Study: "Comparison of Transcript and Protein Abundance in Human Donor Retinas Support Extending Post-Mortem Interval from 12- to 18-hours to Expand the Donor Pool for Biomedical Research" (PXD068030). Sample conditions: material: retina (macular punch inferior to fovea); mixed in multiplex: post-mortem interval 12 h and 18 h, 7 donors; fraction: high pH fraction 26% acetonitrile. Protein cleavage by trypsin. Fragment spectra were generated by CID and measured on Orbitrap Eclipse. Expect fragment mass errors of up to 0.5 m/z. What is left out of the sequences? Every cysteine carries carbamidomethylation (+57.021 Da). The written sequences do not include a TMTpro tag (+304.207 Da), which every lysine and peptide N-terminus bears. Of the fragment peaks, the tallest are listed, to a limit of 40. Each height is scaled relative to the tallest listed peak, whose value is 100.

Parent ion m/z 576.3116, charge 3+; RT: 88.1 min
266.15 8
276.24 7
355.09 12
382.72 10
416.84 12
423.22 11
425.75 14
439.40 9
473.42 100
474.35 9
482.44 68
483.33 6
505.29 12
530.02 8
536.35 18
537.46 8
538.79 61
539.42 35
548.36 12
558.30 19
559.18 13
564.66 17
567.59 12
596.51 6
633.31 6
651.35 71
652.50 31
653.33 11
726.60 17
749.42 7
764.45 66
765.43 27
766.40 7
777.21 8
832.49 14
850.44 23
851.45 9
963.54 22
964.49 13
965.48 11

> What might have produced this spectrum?
1. LSDETLIDIM[Oxidation]TR [firm]

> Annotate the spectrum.
y2+ 276.24, y3+ 423.22, y4+ 536.35, y5+ 651.35, y6+ 764.45, y6++ 382.72, y7++ 439.40, b2+ 505.29, b4+ 749.42, b5+ 850.44, b5++ 425.75, b6+ 963.54, b6++ 482.44, b7++ 538.79, b8++ 596.51, b10++ 726.60, b11++ 777.21, y5-H2O+ 633.31, b5-H2O+ 832.49, b6-H2O++ 473.42, b7-H2O++ 530.02, y4+ isotope 537.46, y5+ isotope 652.50, y6+ isotope 765.43, b5+ isotope 851.45, b6+ isotope 964.49

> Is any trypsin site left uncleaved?
The peptide contains none.